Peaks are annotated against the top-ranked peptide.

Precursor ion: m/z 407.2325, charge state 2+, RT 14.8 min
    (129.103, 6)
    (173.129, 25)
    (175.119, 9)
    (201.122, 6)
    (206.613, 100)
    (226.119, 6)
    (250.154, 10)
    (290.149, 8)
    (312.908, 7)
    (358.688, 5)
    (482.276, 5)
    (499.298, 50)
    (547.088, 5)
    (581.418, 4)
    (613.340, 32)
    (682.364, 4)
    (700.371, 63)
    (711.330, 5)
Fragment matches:
175.119,y1
499.298,y4
250.154,y4^2
613.340,y5
700.371,y6
201.122,b2
482.276,y4-NH3
682.364,y6-H2O
173.129,a2
226.119,internal PQ
Interpretation: ISNPQVR - very strong, 98%
Elemental formula: C34H60N12O11 | Monoisotopic mass: 812.4505 Da | Precursor mass error: -0.0 ppm | Backbone bonds with an ion: 4 of 6 | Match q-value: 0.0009 | Stretches of unproven order: P4-V6

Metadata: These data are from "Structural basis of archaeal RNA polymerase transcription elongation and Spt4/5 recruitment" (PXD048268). Biological source: Pyrococcus furiosus. Sample details: material: His-tag affinity eluate from cell lysate; genotype: His-tagged rpoD (RNA polymerase subunit D); treatment: pulldown bait: His-tagged RNA polymerase; time: 12 hours growth; medium: half-strength SME with yeast extract, peptone, pyruvate; setting: 95 °C, anaerobic. Cleavage enzyme: trypsin. Spectra from Q Exactive HF.